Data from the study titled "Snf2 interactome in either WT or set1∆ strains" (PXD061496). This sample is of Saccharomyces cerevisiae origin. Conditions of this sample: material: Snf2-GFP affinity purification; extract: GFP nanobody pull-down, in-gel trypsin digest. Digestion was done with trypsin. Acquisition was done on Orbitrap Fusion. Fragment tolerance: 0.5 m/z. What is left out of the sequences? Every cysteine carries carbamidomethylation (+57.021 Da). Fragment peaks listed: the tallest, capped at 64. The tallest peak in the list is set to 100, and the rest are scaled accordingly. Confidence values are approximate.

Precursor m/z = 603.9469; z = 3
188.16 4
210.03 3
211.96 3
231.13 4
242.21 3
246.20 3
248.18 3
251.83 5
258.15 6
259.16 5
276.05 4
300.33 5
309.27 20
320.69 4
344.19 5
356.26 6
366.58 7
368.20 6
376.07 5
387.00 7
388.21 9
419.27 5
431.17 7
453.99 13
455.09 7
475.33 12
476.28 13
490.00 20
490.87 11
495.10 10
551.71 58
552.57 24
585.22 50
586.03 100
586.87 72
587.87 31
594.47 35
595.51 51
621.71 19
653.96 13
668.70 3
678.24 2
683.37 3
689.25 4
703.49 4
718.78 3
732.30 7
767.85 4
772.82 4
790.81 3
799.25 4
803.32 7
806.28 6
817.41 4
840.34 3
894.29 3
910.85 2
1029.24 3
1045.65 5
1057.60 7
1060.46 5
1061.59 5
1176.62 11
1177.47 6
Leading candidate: QFEVSDDEKN[Deamidated]DKQAR - 0.90; else QFEVSDDEKNDKQ[Deamidated]AR - 0.05
The peaks do not settle the modification site.
Modifications: deamidation on N10
Chemical formula: C74H116N22O31
Theoretical neutral mass: 1808.8177 Da
Explained intensity: 14%
Cleavages seen: 8 of 14
Precursor neutral mass: 1808.819 Da
Residues the ladder does not order: Q1-F2, S5-D7, E8-K9, D11-K12, A14-R15
Peak identities, assuming the first: 246.20 -> y2; 248.18 -> a2; 258.15 -> b2-18; 276.05 -> b2; 309.27 -> y5(2+); 356.26 -> y3-18; 388.21 -> b3-17; 495.10 -> y8(2+); 653.96 -> y11(2+); 689.25 -> b6-17; 703.49 -> y12(2+); 718.78 -> b12(2+); 732.30 -> y6; 767.85 -> y13(2+); 803.32 -> b7-18; 1060.46 -> b9-18